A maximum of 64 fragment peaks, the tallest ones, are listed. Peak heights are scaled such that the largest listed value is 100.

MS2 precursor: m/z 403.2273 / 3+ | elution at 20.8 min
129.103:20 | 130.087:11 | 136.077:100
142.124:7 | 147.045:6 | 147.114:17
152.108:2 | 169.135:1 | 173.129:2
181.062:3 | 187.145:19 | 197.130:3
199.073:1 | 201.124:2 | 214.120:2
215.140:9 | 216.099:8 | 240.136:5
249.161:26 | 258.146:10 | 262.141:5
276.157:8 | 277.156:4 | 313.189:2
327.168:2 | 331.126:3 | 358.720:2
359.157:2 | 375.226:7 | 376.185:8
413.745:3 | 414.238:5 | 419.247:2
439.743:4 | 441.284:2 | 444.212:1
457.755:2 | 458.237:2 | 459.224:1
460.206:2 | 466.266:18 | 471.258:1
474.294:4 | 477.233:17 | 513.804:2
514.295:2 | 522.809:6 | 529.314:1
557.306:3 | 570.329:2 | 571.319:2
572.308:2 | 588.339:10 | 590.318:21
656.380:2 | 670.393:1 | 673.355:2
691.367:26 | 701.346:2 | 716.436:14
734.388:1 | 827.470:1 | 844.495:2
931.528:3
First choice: YLSQKNVVEK (confidence 99%)
Formula: C54H90N14O17
Theoretical neutral mass: 1206.6608 Da
Precursor error: -0.6 ppm
Backbone bonds with an ion: 9 of 9
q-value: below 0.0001
Precursor neutral mass: 1206.660 Da
Order not shown by the fragments: none
Assigned peaks: 147.114 (y1); 276.157 (y2); 375.226 (y3); 474.294 (y4); 588.339 (y5); 716.436 (y6); 358.720 (y6²⁺); 844.495 (y7); 931.528 (y8); 466.266 (y8²⁺); 522.809 (y9²⁺); 277.156 (b2); 734.388 (b6); 129.103 (y1-H2O); 130.087 (y1-NH3); 258.146 (y2-H2O); 570.329 (y5-H2O); 827.470 (y7-NH3); 413.745 (y7-H2O²⁺); 414.238 (y7-NH3²⁺); 513.804 (y9-H2O²⁺); 514.295 (y9-NH3²⁺); 249.161 (a2); 173.129 (LS-CO internal); 201.124 (LS internal); 214.120 (NV internal); 216.099 (SQ internal); 313.189 (NVV internal); 441.284 (KNVV internal); 458.237 (SQKN internal); 136.077 (imm(Y))

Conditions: The digest was prepared with trypsin. Spectra were acquired by HCD fragmentation; the instrument was Orbitrap Exploris 480.